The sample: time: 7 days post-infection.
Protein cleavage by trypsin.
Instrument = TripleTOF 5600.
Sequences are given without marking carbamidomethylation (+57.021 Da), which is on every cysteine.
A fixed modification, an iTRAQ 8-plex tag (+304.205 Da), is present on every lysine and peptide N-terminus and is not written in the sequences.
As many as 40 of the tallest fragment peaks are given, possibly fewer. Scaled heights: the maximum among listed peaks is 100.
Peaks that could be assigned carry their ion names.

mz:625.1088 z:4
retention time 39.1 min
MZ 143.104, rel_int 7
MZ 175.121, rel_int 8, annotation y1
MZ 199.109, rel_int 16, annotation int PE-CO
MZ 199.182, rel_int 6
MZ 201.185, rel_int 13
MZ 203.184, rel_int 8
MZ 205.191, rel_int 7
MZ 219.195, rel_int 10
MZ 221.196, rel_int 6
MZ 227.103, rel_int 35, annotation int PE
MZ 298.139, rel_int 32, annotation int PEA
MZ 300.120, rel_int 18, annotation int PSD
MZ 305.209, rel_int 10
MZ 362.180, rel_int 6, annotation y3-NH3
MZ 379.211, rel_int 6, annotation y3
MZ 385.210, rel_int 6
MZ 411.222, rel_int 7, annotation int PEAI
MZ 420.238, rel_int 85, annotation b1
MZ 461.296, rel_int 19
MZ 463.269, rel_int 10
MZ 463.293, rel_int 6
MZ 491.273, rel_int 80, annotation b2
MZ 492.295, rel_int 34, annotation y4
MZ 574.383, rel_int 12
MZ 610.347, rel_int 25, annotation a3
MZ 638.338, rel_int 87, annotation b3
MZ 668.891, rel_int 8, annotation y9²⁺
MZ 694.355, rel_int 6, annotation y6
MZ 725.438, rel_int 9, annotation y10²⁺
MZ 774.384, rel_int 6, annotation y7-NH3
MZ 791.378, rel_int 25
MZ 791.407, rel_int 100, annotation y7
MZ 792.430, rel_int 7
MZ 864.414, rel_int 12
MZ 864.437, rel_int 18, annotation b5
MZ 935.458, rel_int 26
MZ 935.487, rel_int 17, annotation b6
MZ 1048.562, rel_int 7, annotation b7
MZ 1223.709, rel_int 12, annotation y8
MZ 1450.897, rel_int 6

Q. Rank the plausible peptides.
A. DAFPEAIIIKPSDIFGR - very strong

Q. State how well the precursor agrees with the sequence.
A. Against the calculated m/z of 625.1123, the error is -5.6 ppm.

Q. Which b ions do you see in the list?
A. b1, b2, b3, b5, b6 and b7.

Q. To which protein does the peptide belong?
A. NADH dehydrogenase [ubiquinone] 1 alpha subcomplex subunit 9, mitochondrial (NDUFA9, A0ABI7ZGA4), residues 199 to 215.

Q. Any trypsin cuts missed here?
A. None.